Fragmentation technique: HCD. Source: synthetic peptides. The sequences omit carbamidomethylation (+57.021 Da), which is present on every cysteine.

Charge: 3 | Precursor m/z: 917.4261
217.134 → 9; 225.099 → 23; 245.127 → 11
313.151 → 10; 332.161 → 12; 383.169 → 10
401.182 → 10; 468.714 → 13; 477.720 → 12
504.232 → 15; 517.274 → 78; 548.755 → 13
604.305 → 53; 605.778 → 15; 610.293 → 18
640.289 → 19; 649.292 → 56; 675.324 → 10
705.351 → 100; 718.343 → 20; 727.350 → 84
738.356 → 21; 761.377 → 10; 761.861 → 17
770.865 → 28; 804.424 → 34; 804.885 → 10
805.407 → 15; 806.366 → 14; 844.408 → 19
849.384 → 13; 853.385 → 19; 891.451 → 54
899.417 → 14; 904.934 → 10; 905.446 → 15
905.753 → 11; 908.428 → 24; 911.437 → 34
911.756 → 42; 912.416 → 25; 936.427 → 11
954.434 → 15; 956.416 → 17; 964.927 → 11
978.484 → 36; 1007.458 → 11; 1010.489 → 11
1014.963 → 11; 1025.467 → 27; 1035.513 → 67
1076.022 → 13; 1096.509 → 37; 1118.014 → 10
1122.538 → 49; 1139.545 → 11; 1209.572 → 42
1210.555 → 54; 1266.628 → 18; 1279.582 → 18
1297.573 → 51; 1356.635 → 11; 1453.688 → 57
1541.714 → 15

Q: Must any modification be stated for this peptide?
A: No, none to report.

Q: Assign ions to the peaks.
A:
- 517.274: y(5)
- 604.305: y(6) +S
- 705.351: y(7) +T
- 804.424: y(8) +V
- 891.451: y(9) +S
- 978.484: y(10) +S
- 1035.513: y(11) +G
- 1122.538: y(12) +S
- 1209.572: y(13) +S
- 1356.635: y(14) +F
- 1453.688: y(15) +P
- 727.350: y(15)++
- 770.865: y(16)++ +S
- 225.099: b(2) +SH
- 383.169: b(4) +SA
- 610.293: b(7) +GGL
- 738.356: b(8) +Q
- 853.385: b(9) +D
- 954.434: b(10) +T
- 477.720: b(10)++
- 1025.467: b(11) +A
- 1096.509: b(12) +A
- 548.755: b(12)++
- 1210.555: b(13) +N
- 605.778: b(13)++
- 1297.573: b(14) +S
- 649.292: b(14)++
- 1541.714: b(16) +PF
- 718.343: y(15)-H2O++
- 761.861: y(16)-H2O++
- 936.427: b(10)-H2O
- 468.714: b(10)-H2O++
- 1007.458: b(11)-H2O
- 504.232: b(11)-H2O++
- 1279.582: b(14)-H2O
- 640.289: b(14)-H2O++
- 806.366: b(17)-NH3++
- 849.384: b(18)-H2O++
- 964.927: b(21)-H2O++
- 1014.963: b(22)-NH3++
- 911.437: parent-H2O+++
- 911.756: parent-NH3+++
- 217.134: internal PF-CO
- 245.127: internal PF
- 332.161: internal SPF

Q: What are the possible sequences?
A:
#1 SHSAGGLQDTAANSPFSSGSSVTSPSGTR (prob. 99%)

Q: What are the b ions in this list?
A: b2, b4, b7, b8, b9, b10, b11, b12, b13, b14 and b16.

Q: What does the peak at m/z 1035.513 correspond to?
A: m/z: 1035.513 | Ion: y(11) | Description: the last 11 residues (GSSVTSPSGTR), charge 1+

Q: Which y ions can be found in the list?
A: y5, y6, y7, y8, y9, y10, y11, y12, y13, y14, y15 and y16.